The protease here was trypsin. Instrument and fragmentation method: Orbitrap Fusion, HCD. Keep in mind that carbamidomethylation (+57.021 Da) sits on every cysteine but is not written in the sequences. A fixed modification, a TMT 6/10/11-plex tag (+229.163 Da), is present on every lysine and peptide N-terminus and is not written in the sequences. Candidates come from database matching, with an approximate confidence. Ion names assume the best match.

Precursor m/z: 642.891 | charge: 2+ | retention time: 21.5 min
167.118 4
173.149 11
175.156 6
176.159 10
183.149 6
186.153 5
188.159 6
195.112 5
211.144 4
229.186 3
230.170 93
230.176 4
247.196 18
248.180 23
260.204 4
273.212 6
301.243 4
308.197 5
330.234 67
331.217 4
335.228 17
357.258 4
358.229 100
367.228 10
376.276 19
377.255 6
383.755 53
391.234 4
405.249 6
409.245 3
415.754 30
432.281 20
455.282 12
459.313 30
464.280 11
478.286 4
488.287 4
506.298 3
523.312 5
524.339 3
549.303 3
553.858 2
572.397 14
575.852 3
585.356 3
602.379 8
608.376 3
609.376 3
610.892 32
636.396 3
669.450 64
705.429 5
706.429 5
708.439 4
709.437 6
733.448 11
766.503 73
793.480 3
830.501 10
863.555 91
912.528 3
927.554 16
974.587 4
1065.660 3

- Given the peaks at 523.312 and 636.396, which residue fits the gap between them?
  The spacing comes out at 113.084. That corresponds to leucine or isoleucine (L/I), residue mass 113.084.

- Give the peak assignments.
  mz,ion
376.276,y1 +K
523.312,y2 +M[+15.9949]
636.396,y3 +L
733.448,y4 +P
367.228,y4^2+
830.501,y5 +P
415.754,y5^2+
927.554,y6 +P
464.280,y6^2+
358.229,b1 +Q
455.282,b2 +P
459.313,y2-CH4SO
572.397,y3-CH4SO
669.450,y4-CH4SO
335.228,y4-CH4SO^2+
766.503,y5-CH4SO
383.755,y5-CH4SO^2+
863.555,y6-CH4SO
432.281,y6-CH4SO^2+
330.234,a1
524.339,a3
610.892,precursor-CH4SO^2+
308.197,internal-PPL
405.249,internal-PPPL
230.170,cleaved tag

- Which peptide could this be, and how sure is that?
  QPPPLM[+15.9949]K
ID confidence: 99%

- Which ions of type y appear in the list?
  y1, y2, y3, y4, y5 and y6.

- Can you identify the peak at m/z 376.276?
  The peak at m/z 376.276 belongs to y1, i.e. the last residue (K), charge 1+.